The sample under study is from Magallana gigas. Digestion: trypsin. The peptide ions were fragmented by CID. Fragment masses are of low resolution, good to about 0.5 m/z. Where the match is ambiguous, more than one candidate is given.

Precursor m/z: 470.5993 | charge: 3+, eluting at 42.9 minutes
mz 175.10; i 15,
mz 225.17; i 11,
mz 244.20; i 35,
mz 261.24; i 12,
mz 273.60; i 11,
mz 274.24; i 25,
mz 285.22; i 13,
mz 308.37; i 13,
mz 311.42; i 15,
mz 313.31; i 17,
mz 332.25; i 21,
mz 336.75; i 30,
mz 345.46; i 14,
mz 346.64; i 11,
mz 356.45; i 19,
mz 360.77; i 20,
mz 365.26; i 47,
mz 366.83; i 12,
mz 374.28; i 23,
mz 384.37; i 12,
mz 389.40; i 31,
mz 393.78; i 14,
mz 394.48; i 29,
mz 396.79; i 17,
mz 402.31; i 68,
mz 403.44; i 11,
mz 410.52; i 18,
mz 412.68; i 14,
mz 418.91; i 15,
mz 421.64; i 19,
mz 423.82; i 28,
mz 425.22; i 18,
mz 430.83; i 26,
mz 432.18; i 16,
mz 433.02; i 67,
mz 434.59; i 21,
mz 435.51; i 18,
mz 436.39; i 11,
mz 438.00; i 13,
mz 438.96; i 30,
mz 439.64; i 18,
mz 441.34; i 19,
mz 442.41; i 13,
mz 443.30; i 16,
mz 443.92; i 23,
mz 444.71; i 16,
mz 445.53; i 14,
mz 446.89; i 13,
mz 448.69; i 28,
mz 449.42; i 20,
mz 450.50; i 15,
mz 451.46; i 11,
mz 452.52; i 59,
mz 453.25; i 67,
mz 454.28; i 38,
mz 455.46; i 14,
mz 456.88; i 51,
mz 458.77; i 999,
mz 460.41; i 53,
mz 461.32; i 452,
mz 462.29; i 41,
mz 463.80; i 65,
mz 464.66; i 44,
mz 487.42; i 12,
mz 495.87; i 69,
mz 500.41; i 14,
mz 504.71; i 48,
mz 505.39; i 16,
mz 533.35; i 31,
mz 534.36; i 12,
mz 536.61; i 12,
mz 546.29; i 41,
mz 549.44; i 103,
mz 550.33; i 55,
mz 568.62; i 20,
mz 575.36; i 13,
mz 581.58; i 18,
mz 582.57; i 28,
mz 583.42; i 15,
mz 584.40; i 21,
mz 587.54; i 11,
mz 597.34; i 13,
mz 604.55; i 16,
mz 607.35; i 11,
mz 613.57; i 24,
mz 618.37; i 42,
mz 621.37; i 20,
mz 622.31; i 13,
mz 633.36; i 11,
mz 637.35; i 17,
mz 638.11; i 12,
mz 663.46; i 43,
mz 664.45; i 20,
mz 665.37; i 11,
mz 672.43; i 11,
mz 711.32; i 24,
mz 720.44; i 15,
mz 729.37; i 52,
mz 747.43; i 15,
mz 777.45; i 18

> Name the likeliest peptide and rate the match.
SHVIIIGGSSGGAVR
How sure: almost certain

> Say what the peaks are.
y2 at 274.24 | y4 at 402.31 | y6 at 546.29 | y9^2 at 374.28 | y10^2 at 430.83 | b6 at 663.46 | b7^2 at 360.77 | b14^2 at 618.37 | y4 isotope at 403.44 | b6 isotope at 664.45

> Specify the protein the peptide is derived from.
Uncharacterized protein (CGI_10008425, K1RI62), residues 149 to 163; number of other genes with the same peptide: 1.

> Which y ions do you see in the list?
y2, y4, y6, y9 and y10.

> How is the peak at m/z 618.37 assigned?
The signal at m/z 618.37 corresponds to b14^2, namely the first 14 residues (SHVIIIGGSSGGAV), charge 2+.